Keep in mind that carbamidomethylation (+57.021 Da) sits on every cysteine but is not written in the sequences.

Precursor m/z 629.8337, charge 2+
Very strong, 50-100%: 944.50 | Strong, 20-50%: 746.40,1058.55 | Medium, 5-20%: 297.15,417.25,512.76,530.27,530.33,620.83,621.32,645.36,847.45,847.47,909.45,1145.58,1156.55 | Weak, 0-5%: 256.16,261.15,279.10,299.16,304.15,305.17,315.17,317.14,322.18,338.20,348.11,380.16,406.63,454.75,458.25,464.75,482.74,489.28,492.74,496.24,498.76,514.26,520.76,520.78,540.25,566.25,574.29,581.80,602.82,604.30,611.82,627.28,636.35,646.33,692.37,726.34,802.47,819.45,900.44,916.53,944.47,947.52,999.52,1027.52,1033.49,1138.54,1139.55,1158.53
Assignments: 417.25 (y3 +LER) | 530.33 (y4 +L) | 645.36 (y5 +D) | 746.40 (y6 +T) | 847.45 (y7 +T) | 944.50 (y8 +P) | 1058.55 (y9 +N) | 1145.58 (y10 +S) | 315.17 (b3 +ISN) | 520.78 (y9-18^2) | 297.15 (b3-18) | 496.24 (b5-17) | 620.83 (prec-18^2) | 621.32 (prec-17^2)
Likeliest peptide: ISNPTTDLLER
Confidence in the match: very strong
Other contenders: none found
Calculated mass: 1257.6565 Da
Precursor error: -2.9 ppm
Bond coverage: 8 of 10
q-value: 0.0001
From protein: L-methionine gamma-lyase (CCNA_03271, A0A0H3CCV9)
Organism: Caulobacter vibrioides
Neutral mass: 1257.653 Da

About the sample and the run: Taxon: Caulobacter vibrioides NA1000. Experimental condition: strain: NA1000; medium: PYE. Cleaved with trypsin. Analysis was carried out on timsTOF Pro.